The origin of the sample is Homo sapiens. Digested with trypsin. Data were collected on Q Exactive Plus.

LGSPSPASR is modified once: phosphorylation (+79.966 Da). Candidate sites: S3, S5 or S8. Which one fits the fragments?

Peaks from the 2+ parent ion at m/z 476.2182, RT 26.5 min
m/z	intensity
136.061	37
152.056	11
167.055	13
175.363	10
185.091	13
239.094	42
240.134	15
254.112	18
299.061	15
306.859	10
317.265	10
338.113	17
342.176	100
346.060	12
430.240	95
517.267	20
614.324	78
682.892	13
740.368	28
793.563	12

Site: S3. Peptide: LGS[Phospho]PSPASR. Evidence: b3 at 338.113, y5 at 517.267 and y6 at 614.324. Fits S3. Does not fit S5. Evidence: y4 at 430.240, y5 at 517.267 and y6 at 614.324. Fits S3. Does not fit S8.

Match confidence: almost certain
Peak assignments: 342.18 = y7-H3PO4++, 430.24 = y4, 614.32 = y6, 740.37 = y8-H3PO4, 517.27 = y5, 338.11 = b3, 240.13 = b3-H3PO4, 185.09 = int PS